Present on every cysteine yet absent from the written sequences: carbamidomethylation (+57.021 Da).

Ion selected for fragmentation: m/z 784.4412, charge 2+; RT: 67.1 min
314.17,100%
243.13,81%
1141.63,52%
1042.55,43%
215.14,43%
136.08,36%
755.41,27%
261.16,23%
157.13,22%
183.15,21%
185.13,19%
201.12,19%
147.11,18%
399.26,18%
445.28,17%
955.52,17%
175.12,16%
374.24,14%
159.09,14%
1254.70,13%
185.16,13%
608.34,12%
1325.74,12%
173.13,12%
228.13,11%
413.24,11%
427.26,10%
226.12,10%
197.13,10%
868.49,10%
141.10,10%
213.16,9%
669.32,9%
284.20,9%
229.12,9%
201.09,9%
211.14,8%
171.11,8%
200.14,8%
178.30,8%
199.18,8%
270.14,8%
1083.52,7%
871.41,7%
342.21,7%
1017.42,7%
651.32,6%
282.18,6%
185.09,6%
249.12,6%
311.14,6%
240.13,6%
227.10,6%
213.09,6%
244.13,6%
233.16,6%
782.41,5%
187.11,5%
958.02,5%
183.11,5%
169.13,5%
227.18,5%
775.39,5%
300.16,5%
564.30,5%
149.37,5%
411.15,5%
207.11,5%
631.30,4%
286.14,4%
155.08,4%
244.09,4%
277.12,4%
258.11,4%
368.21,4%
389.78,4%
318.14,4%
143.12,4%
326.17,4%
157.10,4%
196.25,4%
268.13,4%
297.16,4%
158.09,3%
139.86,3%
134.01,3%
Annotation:
136.08 Imm-Y
147.11 y1
157.13 internal AI-28
173.13 internal SI-28
183.11 internal SI-18
185.13 internal AI
185.16 internal IV-28
187.11 internal VS
200.14 internal LN-28
201.09 internal EA
201.12 internal SI
213.16 internal IV
215.14 a2
228.13 internal LN
243.13 b2
244.13 y2-17
261.16 y2
284.20 internal AIV
311.14 internal FY
314.17 b3
374.24 y3
399.26 a4
413.24 internal EAIV
427.26 b4
445.28 y4
608.34 y5
755.41 y6
868.49 y7
955.52 y8
1042.55 y9
1141.63 y10
1254.70 y11
1325.74 y12
Proposed peptide: LEAIVSSIFYALNK
Probability: 99%
PTMs: none | Bonds covered: 12 of 13 | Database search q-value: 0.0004

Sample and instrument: Sample details: organism: Meandrina meandrites; material: coral nubbin (tissue with skeleton). Enzymatic digestion was performed using trypsin. Measured on Orbitrap Fusion Lumos.